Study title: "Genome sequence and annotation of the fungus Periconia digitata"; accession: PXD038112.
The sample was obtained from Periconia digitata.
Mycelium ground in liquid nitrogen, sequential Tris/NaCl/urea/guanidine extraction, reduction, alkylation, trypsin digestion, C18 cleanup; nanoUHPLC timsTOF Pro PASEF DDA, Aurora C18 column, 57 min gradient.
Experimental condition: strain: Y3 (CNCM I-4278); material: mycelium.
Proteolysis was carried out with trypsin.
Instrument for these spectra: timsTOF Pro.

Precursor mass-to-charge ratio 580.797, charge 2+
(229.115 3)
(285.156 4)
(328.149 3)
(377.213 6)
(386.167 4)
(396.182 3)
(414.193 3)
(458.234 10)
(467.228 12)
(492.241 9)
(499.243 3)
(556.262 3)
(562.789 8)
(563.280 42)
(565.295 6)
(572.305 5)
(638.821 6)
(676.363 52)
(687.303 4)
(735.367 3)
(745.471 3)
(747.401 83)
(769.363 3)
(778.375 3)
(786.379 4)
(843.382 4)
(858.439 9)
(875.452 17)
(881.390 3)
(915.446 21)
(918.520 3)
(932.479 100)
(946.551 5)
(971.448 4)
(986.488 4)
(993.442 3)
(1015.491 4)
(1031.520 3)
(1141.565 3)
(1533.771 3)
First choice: EVGQAIADMVK 99%
Intensity explained: 79% | Bond coverage: 7 of 10 | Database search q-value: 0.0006 | From protein: Lon protease homolog, mitochondrial (PIM1, A0A9W4UK69) | Protein positions: 183-193 | Taxon: Periconia digitata | Measured neutral mass: 1159.579 Da
Annotated peaks: 377.213 (y3 +MVK) | 492.241 (y4 +D) | 563.280 (y5 +A) | 676.363 (y6 +I) | 747.401 (y7 +A) | 875.452 (y8 +Q) | 932.479 (y9 +G) | 229.115 (b2 +EV) | 414.193 (b4 +GQ) | 858.439 (y8-NH3) | 915.446 (y9-NH3) | 458.234 (y9-NH3++) | 396.182 (b4-H2O) | 467.228 (b5-H2O)